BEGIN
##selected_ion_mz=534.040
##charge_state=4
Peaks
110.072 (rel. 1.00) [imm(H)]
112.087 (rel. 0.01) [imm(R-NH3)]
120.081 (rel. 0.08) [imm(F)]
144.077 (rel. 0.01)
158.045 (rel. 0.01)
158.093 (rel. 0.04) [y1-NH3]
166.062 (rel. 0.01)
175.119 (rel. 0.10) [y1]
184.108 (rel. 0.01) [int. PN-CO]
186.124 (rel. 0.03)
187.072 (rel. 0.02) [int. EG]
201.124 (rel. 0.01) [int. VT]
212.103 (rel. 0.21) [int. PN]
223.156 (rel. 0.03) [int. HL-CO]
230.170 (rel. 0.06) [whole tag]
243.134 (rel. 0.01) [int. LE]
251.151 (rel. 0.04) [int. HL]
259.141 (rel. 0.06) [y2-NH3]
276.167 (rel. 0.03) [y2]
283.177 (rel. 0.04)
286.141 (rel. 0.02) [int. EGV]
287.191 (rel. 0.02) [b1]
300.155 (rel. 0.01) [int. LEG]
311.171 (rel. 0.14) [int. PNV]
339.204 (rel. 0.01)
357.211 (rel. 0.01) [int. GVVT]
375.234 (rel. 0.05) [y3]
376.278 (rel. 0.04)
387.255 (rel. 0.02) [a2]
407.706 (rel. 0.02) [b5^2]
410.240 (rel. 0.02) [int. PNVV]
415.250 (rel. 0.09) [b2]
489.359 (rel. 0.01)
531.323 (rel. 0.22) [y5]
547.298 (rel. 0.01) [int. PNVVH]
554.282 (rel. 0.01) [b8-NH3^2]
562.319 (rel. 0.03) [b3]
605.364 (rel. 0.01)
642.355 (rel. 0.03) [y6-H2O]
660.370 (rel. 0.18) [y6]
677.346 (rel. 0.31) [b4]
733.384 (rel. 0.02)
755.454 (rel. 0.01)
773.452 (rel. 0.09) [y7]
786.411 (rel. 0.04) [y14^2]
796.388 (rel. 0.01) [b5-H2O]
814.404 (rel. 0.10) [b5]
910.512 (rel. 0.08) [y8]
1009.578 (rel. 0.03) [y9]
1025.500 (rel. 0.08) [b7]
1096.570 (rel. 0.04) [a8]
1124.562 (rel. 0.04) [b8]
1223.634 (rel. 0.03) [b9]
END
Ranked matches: {"(+229.16)-GQFDHPNVVHLEGVVTR": "near certain, 99%"}
Mods: a TMT 6/10/11-plex tag on the N-terminus; Molecular formula: C92[13C]4H150N27[15N]O27; Calculated monoisotopic mass: 2132.1330 Da; Matched intensity: 95%; Neutral mass: 2132.131 Da; Order not fixed by the main ion series: P6-N7, G13-V14

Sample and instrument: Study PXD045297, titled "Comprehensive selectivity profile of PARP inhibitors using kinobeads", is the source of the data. The sample was obtained from Homo sapiens. Peptides were generated by digestion with trypsin.